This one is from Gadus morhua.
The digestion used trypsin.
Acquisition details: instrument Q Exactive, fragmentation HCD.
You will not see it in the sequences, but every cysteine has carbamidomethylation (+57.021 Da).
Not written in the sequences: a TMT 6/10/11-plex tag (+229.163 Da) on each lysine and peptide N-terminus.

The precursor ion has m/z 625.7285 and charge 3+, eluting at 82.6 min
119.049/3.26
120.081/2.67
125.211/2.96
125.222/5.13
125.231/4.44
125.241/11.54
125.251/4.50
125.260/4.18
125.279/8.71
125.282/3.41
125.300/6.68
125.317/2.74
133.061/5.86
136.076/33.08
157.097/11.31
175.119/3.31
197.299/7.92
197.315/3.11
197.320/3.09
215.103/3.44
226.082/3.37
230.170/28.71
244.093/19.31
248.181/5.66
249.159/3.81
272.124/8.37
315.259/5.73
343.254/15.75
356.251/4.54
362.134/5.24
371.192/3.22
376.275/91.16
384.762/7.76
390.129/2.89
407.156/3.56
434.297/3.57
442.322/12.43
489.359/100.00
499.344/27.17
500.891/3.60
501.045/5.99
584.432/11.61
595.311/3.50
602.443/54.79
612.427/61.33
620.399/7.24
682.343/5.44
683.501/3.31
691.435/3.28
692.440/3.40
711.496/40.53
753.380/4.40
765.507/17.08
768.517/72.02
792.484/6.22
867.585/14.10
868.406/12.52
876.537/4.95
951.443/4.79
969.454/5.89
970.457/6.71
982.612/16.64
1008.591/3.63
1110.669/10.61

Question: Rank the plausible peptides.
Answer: IVGLVGVDQYLIK
Assignment confidence: 99%

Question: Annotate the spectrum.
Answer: y1 +K 376.28, y2 +I 489.36, y3 +L 602.44, y4 +Y 765.51, y6 +DQ 1008.59, b1 +I 343.25, b2 +V 442.32, b3 +G 499.34, b4 +L 612.43, b5 +V 711.50, b6 +G 768.52, b7 +V 867.59, b8 +D 982.61, b9 +Q 1110.67, y3-H2O 584.43, y5-NH3 876.54, a1 315.26, a5 683.50, internal-VG 157.10, internal-VD 215.10, internal-DQ 244.09, internal-GVD 272.12, internal-VGVD 371.19, internal-DQY 407.16, immonium Y 136.08, cleaved tag 230.17

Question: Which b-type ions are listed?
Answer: b1, b2, b3, b4, b5, b6, b7, b8 and b9.